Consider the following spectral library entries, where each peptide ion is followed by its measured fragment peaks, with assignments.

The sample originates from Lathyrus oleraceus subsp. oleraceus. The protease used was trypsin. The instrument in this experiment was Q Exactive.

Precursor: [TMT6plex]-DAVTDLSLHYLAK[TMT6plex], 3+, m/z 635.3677
<pre>
731.377, 1000 [b5]
253.247, 908
110.072, 833 [H immonium]
255.252, 753
819.386, 747
473.328, 731
230.170, 580 [tag ion]
560.397, 506 [y3]
931.494, 492 [b7]
257.262, 463
723.460, 455 [y4]
376.275, 428 [y1]
913.484, 422 [b7-H2O]
447.313, 392 [y2]
259.269, 355
844.461, 248 [b6]
515.302, 240 [b3]
918.454, 225
416.234, 203 [b2]
1026.565, 173 [b8-H2O]
616.350, 147 [b4]
345.197, 144 [b1]
648.322, 126
273.135, 123 [HY-CO internal]
388.239, 120 [a2]
1268.778, 119
755.484, 114
890.457, 112
343.254, 109
1044.577, 105 [b8]
301.129, 103 [HY internal]
762.365, 102
173.129, 101 [VT-CO internal]
175.119, 95
1114.670, 90
519.280, 89
396.202, 73
903.496, 64 [a7]
201.123, 62 [VT internal]
860.519, 60 [y5]
</pre>
Est. probability: 99%

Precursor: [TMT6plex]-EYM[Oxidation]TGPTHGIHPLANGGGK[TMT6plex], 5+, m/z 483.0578
<pre>
964.549, 1000
376.276, 795 [y1]
253.248, 774
230.170, 757 [tag ion]
255.255, 733
257.262, 528
110.072, 506 [H immonium]
259.268, 450
433.298, 417 [y2]
522.275, 342 [b2]
1219.557, 257 [b9]
359.212, 219 [b1]
1155.563, 182 [b9-CH4SO]
809.432, 173
183.149, 167
1441.706, 150 [a11]
248.180, 146
1469.705, 124 [b11]
666.827, 123 [b10++]
175.119, 120
157.126, 112
490.318, 108 [y3]
1268.647, 106 [b10-CH4SO]
217.152, 102 [y2++]
188.641, 97 [y1++]
136.076, 93 [Y immonium]
461.791, 87
601.280, 87 [b9-H2O++]
211.144, 86
623.324, 85
1134.545, 83
475.344, 78
494.280, 78 [a2]
2182.953, 70
519.279, 70
657.821, 66 [b10-H2O++]
540.301, 64
331.218, 59 [a1]
547.340, 59 [y4]
1454.419, 58
</pre>
Est. probability: 98%

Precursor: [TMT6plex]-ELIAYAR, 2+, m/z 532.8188
<pre>
251.248, 1000
253.242, 979
253.254, 953
230.170, 924 [tag ion]
656.417, 909 [b4]
472.297, 862 [b2]
255.248, 853
1064.629, 823 [prec]
585.381, 760 [b3]
909.510, 757
175.119, 706 [y1]
136.076, 637 [Y immonium]
255.261, 637
257.268, 597
359.212, 568 [b1]
261.269, 509
257.255, 489
907.499, 305
706.424, 297 [y6]
158.092, 262 [y1-NH3]
229.129, 238 [y2-NH3]
331.217, 238 [a1]
407.283, 211
376.276, 173
906.497, 170
207.113, 151
235.108, 130
110.071, 118
819.482, 118 [b5]
892.487, 116
317.181, 114
444.302, 112 [a2]
407.187, 112
120.081, 109
835.468, 108
329.238, 107
480.257, 105 [y4]
112.087, 101 [R-NH3 immonium]
557.388, 101 [a3]
593.339, 101 [y5]
</pre>
Est. probability: 99%

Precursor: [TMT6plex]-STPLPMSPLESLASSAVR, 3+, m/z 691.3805
<pre>
628.386, 1000 [b4]
418.250, 419 [b2]
600.392, 338 [a4]
790.441, 297 [y8]
919.484, 265 [y9]
590.326, 260 [y6]
183.149, 245 [PL-CO internal]
1129.621, 237 [y11]
175.119, 161 [y1]
211.144, 151 [PL internal]
298.122, 150 [PMS-H2O internal]
1032.570, 133 [y10]
925.501, 132 [b7-H2O]
856.481, 128 [b6]
943.511, 125 [b7]
519.288, 122 [y5]
230.170, 120 [tag ion]
725.437, 117 [b5]
317.202, 104 [b1]
255.254, 103
703.409, 100 [y7]
253.248, 99
316.132, 98 [PMS internal]
457.193, 94
487.310, 90 [a3]
515.302, 88 [b3]
201.106, 84
340.187, 83 [PLE internal]
471.277, 81
257.260, 77
901.473, 71 [y9-H2O]
400.239, 70 [b2-H2O]
1216.655, 70 [y12]
390.255, 70 [a2]
259.268, 66
828.486, 66 [a6]
153.102, 61
497.292, 61 [b3-H2O]
432.257, 57 [y4]
409.208, 55
</pre>
Est. probability: 99%